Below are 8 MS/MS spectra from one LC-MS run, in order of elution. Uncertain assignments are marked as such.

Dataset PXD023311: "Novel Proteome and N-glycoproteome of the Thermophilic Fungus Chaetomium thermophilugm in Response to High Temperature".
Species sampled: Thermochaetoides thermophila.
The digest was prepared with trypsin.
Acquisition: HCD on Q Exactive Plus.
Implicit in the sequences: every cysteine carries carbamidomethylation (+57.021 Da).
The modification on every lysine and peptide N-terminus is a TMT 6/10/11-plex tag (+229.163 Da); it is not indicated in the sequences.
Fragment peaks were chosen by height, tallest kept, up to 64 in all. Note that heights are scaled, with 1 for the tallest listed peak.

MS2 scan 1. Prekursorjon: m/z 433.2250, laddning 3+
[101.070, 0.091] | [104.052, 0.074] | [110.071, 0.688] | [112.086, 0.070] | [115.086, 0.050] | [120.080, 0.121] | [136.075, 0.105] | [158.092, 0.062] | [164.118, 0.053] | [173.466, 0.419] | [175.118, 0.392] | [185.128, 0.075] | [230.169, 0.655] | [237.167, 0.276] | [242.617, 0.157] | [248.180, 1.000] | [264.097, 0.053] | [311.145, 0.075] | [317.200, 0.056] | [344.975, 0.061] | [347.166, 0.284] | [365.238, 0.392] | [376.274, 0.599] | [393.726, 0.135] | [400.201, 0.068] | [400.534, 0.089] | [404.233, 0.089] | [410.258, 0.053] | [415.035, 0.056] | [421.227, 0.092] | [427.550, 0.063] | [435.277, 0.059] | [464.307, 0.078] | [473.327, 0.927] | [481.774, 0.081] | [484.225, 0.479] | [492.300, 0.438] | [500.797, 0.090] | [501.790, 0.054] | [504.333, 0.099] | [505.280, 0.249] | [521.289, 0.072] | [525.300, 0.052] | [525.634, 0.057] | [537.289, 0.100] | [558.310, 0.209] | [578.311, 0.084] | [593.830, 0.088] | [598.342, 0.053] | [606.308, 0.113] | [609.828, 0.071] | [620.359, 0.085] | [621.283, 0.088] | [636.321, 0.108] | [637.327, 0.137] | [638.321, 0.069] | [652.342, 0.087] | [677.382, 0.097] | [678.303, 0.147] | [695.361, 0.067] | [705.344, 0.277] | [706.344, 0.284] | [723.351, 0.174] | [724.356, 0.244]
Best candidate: VYQGHHGDR
How sure: 99%
Close rivals: -
Peak identities: Imm-Q at 101.070; Imm-H at 110.071; Imm-R-NH3 at 112.086; Imm-Y at 136.075; y1-NH3 at 158.092; y1 at 175.118; intact tag at 230.169; y4++ at 242.617; y5++ at 311.145; y3 at 347.166; precursor-NH3+++ at 427.550; a2 at 464.307; y4 at 484.225; b2 at 492.300; b3 at 620.359; y5 at 621.283; b4 at 677.382; y6 at 678.303

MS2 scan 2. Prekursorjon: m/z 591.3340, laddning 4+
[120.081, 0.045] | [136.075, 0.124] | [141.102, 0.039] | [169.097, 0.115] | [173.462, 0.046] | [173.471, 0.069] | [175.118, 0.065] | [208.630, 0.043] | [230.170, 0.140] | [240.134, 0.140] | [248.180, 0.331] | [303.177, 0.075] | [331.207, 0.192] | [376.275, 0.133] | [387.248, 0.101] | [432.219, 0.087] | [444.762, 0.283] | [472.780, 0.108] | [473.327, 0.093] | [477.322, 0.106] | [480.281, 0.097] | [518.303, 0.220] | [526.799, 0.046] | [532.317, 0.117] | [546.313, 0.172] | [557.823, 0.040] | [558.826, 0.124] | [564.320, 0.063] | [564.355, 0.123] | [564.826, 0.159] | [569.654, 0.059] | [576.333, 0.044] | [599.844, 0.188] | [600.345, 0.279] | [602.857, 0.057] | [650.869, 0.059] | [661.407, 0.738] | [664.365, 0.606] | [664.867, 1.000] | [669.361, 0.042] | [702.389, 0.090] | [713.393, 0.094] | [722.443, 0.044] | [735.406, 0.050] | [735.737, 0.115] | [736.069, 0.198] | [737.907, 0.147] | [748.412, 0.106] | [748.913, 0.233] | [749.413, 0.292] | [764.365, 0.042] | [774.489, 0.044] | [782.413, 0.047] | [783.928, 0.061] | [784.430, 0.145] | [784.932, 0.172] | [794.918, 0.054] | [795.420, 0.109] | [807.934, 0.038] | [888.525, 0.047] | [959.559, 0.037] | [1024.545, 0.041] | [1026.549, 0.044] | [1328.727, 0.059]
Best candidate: unassigned

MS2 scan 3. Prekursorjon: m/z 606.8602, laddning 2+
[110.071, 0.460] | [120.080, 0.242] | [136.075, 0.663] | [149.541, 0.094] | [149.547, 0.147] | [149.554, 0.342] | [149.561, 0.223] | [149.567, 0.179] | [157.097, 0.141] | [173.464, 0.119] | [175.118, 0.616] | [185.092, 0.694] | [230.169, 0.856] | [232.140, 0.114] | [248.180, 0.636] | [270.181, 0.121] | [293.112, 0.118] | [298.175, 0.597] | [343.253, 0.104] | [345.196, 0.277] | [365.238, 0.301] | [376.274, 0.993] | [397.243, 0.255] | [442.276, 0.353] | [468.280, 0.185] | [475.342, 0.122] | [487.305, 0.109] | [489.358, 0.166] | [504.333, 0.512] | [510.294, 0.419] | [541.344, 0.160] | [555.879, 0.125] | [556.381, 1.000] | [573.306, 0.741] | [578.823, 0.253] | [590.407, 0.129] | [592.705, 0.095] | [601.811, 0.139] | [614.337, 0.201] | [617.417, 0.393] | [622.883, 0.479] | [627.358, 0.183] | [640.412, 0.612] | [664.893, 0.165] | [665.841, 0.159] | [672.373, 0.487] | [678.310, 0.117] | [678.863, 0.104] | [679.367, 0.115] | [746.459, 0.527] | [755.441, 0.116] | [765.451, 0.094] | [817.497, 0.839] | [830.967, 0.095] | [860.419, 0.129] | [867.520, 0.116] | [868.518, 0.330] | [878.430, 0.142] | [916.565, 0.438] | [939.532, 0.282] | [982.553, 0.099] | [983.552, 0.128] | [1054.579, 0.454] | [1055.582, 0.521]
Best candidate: DLDVPVAVR
How sure: 99%
Close rivals: -
Peak identities: y1 at 175.118; intact tag at 230.169; b1 at 345.196; y5 at 541.344; b3 at 573.306; y6 at 640.412; b4 at 672.373; y7 at 755.441; y8 at 868.518; b7 at 939.532

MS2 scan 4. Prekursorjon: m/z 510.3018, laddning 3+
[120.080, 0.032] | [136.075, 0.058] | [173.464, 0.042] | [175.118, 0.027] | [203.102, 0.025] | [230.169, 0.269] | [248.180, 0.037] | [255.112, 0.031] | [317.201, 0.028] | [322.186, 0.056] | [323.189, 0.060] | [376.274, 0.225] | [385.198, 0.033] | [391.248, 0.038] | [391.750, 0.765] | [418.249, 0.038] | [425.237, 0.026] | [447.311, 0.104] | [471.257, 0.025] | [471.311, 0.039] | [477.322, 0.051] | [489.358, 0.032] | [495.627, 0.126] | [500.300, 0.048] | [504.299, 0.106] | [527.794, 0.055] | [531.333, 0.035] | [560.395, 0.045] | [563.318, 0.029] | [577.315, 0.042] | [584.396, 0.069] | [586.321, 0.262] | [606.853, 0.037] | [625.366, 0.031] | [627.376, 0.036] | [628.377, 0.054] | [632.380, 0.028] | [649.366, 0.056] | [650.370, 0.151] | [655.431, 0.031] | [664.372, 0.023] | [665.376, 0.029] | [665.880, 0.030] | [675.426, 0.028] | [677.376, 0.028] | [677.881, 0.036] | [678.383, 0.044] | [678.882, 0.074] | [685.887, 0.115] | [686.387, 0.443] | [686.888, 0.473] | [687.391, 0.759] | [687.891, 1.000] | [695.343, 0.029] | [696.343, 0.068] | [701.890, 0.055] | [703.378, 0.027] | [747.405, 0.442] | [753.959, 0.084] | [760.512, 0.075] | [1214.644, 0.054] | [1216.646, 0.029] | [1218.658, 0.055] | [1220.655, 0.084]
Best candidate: STLTDSLLAK + a sodium ion in place of a proton (+21.982 Da) (site open)
How sure: 40%
Close rivals: -
Peak identities: intact tag at 230.169; b1 at 317.201; y1 at 376.274; b2 at 418.249; y2 at 447.311; precursor-H2O+++ at 504.299; b3 at 531.333; y3 at 560.395; y9++ at 606.853; b4 at 632.380; y5 at 760.512

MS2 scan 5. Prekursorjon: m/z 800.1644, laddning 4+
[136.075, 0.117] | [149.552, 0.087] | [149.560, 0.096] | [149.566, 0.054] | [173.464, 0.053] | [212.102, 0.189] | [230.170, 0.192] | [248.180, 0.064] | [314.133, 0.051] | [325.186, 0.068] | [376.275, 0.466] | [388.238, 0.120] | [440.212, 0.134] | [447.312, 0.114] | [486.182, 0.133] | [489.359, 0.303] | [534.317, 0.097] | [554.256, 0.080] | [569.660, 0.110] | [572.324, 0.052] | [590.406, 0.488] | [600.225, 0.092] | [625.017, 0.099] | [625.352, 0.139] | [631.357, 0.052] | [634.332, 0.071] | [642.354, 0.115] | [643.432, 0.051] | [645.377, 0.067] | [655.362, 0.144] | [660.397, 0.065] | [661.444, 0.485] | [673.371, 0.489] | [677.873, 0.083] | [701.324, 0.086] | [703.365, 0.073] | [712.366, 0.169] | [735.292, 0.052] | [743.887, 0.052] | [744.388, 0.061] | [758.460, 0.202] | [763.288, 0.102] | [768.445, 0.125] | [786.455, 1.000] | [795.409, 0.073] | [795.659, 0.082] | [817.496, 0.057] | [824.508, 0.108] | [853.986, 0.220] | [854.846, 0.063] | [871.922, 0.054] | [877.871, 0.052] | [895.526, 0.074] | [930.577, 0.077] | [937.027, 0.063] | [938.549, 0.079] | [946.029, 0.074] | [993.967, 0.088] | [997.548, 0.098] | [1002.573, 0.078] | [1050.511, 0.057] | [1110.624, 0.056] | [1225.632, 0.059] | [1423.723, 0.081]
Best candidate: SAPSTIPNIDNFEGVPTDGDNYATLK with an M+3 precursor
How sure: 98%
Close rivals: -
Peak identities: Imm-Y at 136.075; int. PN at 212.102; intact tag at 230.170; int. PTD at 314.133; int. IPN at 325.186; y1 at 376.275; b2 at 388.238; int. PNID at 440.212; int. PTDGD at 486.182; y2 at 489.359; int. PNIDN at 554.256; b4 at 572.324; y3 at 590.406; int. PTDGDN at 600.225; y4-H2O at 643.432; a5 at 645.377; b5-H2O at 655.362; y4 at 661.444; b5 at 673.371; int. PNIDNF at 701.324; y11-H2O++ at 703.365; y11++ at 712.366; a6 at 758.460; b6-H2O at 768.445; b6 at 786.455; y5 at 824.508; y6 at 938.549; b8 at 997.548; b9 at 1110.624; y9 at 1225.632; y11 at 1423.723

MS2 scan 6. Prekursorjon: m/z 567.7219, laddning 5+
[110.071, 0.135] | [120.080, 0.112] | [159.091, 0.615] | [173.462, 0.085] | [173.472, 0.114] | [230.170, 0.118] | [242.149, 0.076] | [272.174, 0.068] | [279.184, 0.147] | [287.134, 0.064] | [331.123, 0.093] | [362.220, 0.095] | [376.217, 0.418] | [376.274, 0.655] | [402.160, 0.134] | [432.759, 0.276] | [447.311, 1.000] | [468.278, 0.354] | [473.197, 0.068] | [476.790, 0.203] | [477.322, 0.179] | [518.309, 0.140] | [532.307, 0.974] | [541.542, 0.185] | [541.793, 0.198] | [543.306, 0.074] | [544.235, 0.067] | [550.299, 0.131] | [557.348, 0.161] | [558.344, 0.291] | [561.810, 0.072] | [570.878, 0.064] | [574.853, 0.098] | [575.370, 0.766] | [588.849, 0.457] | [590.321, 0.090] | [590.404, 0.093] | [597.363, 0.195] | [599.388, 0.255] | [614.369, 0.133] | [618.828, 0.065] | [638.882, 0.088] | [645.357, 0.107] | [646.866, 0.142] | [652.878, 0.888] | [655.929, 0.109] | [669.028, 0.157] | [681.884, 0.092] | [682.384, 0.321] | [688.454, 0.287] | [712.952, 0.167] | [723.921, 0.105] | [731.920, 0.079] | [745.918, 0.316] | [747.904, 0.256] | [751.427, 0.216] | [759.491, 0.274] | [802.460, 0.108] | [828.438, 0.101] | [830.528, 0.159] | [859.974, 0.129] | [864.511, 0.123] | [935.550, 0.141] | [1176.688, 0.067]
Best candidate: VLN(+0.98)GHLAQLQWIDTNAAALQAK
How sure: 95%
Close rivals: -
Peak identities: Imm-H at 110.071; Imm-W at 159.091; intact tag at 230.170; int. QL at 242.149; int. TNA at 287.134; int. DTN at 331.123; b5++ at 376.217; y1 at 376.274; int. DTNA at 402.160; b6++ at 432.759; y2 at 447.311; b7++ at 468.278; b8++ at 532.307; b3 at 557.348; y3-NH3 at 558.344; y3 at 575.370; b9++ at 588.849; b4 at 614.369; b10++ at 652.878; y4 at 688.454; b11++ at 745.918; b5 at 751.427; y5 at 759.491; b12++ at 802.460; y6 at 830.528; b13++ at 859.974; b6 at 864.511; b7 at 935.550; b9 at 1176.688

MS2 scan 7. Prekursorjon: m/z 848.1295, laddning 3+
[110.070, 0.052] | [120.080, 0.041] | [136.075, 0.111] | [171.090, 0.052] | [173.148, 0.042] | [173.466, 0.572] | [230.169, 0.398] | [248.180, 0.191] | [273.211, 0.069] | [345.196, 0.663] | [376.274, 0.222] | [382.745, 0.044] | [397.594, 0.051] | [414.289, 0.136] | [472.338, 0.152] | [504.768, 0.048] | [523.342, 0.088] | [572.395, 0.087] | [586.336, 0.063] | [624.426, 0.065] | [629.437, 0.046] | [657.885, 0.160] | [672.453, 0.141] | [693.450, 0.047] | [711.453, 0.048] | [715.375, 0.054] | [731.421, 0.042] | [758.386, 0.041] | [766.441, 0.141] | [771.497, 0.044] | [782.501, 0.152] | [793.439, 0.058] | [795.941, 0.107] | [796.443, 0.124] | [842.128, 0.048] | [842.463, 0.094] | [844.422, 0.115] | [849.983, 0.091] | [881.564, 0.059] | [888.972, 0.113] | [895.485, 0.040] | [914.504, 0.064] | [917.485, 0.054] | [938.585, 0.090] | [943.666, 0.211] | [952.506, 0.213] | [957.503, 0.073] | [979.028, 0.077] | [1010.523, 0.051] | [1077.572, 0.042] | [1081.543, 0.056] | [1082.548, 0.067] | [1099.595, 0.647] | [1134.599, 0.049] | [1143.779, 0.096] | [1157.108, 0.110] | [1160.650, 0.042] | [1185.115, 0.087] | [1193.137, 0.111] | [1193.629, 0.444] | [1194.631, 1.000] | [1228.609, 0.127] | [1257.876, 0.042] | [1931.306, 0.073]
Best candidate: N(+0.98)GAIEELKFEGEGWFK
How sure: 99%
Close rivals: -
Peak identities: Imm-F at 120.080; intact tag at 230.169; b1 at 345.196; y1 at 376.274; y2 at 523.342; b4 at 586.336; b8++ at 657.885; b5 at 715.375; b9++ at 731.421; y4 at 766.441; y9++ at 793.439; b10++ at 795.941; b10++ isotope at 796.443; precursor-H2O+++ at 842.128; precursor-H2O+++ isotope at 842.463; b6 at 844.422; y10++ at 849.983; b12++ at 888.972; y5 at 895.485; y11++ at 914.504; b13++ at 917.485; y6 at 952.506; b7 at 957.503; y12++ at 979.028; b14++ at 1010.523; y7 at 1081.543; y7 isotope at 1082.548; y15++ at 1099.595; y8 at 1228.609

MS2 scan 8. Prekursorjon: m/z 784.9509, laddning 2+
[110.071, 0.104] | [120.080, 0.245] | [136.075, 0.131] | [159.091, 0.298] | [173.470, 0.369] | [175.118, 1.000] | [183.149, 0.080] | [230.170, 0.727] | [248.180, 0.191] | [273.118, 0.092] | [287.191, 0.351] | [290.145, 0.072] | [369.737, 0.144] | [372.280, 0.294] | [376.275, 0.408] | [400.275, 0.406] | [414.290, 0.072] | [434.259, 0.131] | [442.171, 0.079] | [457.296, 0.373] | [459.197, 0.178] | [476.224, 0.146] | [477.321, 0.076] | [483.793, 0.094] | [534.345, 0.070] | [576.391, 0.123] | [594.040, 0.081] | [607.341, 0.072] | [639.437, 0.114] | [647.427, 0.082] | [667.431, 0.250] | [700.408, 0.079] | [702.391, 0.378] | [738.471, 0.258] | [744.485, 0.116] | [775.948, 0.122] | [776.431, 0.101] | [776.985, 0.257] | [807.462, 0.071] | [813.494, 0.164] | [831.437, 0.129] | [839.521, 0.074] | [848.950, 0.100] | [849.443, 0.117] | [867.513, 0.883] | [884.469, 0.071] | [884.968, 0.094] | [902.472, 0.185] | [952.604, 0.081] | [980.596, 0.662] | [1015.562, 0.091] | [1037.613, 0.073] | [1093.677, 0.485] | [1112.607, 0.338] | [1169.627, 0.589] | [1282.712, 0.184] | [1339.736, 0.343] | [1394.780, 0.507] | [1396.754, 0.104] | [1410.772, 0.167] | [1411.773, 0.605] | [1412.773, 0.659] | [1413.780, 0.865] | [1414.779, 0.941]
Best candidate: GLGPLAQ(+0.98)LIWDR
How sure: 99%
Close rivals: -
Peak identities: Imm-W at 159.091; y1 at 175.118; intact tag at 230.170; y2-NH3 at 273.118; b1 at 287.191; y2 at 290.145; a2 at 372.280; b2 at 400.275; b3 at 457.296; y3-NH3 at 459.197; y3 at 476.224; a5 at 639.437; b5 at 667.431; y5 at 702.391; b6 at 738.471; precursor-H2O++ at 775.948; precursor-NH3++ at 776.431; y6 at 831.437; a7 at 839.521; b7 at 867.513; y7 at 902.472; a8 at 952.604; b8 at 980.596; y8 at 1015.562; b9 at 1093.677; y9 at 1112.607; y10 at 1169.627; y11 at 1282.712; b11 at 1394.780